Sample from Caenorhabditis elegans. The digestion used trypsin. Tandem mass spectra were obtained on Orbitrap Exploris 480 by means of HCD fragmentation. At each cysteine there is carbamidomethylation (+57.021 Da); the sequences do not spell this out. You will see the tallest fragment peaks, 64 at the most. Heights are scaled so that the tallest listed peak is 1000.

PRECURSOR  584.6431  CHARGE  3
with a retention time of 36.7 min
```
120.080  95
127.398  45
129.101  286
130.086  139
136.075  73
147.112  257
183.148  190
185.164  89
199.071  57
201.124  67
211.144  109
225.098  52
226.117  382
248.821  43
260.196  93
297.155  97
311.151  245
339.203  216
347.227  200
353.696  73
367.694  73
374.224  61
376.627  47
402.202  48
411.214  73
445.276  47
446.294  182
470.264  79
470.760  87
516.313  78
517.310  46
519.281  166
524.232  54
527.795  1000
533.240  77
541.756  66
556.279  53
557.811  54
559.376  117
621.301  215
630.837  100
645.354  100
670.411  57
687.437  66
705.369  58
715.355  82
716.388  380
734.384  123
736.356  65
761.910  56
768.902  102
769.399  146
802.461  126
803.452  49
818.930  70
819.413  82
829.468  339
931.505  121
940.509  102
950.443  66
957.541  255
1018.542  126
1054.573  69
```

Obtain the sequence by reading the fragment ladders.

Precursor record: m/z 584.6431 | charge 3+ | neutral mass 1750.907 Da.

Reading from the C-terminal end, the y series starts at water plus a proton (19.018):
y1 147.112: +128.094 = K
y2 260.196: +113.084 = L/I
y3 347.227: +87.031 = S
y4 446.294: +99.067 = V
y5 559.376: +113.082 = L/I
y6 687.437: +128.061 = Q
y7 802.461: +115.024 = D
y8 931.505: +129.044 = E
y9 1018.542: +87.037 = S
Gap between the last y ion and the whole peptide (MH+): 733.37 = an unassigned stretch

In the b series, reading runs from the N-terminus and begins at a proton (1.007):
b2 211.144: +210.137 = a gap that could be L/I + P
b? 621.301: +410.157 = an unassigned stretch
b? 734.384: +113.083 = L/I
b? 950.443: +216.059 = a gap that could be D + T, or E + S

Reading, N- to C-terminus: [gap 210.137][gap 410.157]LSEDQLVSLK (unresolved stretches are given as masses). Each L may be isoleucine.

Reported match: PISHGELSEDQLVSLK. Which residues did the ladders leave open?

PI weighs 210.137, for the gap of 210.137.
SHGE weighs 410.155, for the gap of 410.157.
Peptide mass: 1750.910 Da (calculated).

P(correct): 0.99
Peaks accounted for:
147.112,y1
260.196,y2
347.227,y3
446.294,y4
559.376,y5
687.437,y6
802.461,y7
931.505,y8
1018.542,y9
630.837,y11²⁺
211.144,b2
621.301,b6
311.151,b6²⁺
734.384,b7
367.694,b7²⁺
411.214,b8²⁺
950.443,b9
533.240,b10²⁺
129.101,y1-H2O
130.086,y1-NH3
670.411,y6-NH3
557.811,y10-NH3²⁺
818.930,y15-H2O²⁺
819.413,y15-NH3²⁺
402.202,b8-H2O²⁺
524.232,b10-H2O²⁺
183.148,a2